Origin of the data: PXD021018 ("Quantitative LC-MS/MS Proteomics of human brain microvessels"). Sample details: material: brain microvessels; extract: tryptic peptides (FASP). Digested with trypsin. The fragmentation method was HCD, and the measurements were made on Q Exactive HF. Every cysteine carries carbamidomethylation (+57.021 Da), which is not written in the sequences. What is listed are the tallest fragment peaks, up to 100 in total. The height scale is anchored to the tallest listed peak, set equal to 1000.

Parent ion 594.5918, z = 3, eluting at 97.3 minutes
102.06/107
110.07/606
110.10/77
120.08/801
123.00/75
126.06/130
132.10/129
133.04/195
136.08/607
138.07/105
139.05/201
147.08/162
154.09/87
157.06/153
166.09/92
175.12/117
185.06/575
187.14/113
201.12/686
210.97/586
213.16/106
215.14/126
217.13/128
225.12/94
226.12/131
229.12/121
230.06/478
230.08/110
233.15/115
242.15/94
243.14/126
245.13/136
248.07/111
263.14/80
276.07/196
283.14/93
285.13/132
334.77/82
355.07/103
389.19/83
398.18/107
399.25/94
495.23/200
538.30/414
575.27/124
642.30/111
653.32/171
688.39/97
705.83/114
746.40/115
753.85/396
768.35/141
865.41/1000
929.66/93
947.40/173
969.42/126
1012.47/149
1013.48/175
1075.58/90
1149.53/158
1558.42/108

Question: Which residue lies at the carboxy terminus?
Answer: That is arginine (R).

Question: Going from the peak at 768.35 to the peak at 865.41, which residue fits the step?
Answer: The separation is 97.06, consistent with proline (P) at residue mass 97.05.

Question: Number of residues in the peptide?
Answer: The peptide has 14 residues.

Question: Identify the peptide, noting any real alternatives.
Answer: {"CDPPYHFPDDLSYR": "99%"}

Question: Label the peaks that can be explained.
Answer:
immonium H: 110.07
immonium F: 120.08
a1: 133.04
immonium Y: 136.08
y1: 175.12
internal-LS: 201.12
internal-FP-CO: 217.13
internal-DL: 229.12
internal-FP: 245.13
a2: 248.07
b2: 276.07
internal-HF: 285.13
internal-PYH: 398.18
internal-PPYH: 495.23
y4: 538.30
y9^2: 575.27
internal-PPYHF: 642.30
y5: 653.32
y12^2: 753.85
y6: 768.35
y7: 865.41
y8: 1012.47
y9: 1149.53

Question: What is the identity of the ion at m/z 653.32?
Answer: Identity of m/z 653.32: y5 - the last 5 residues (DLSYR), charge 1+.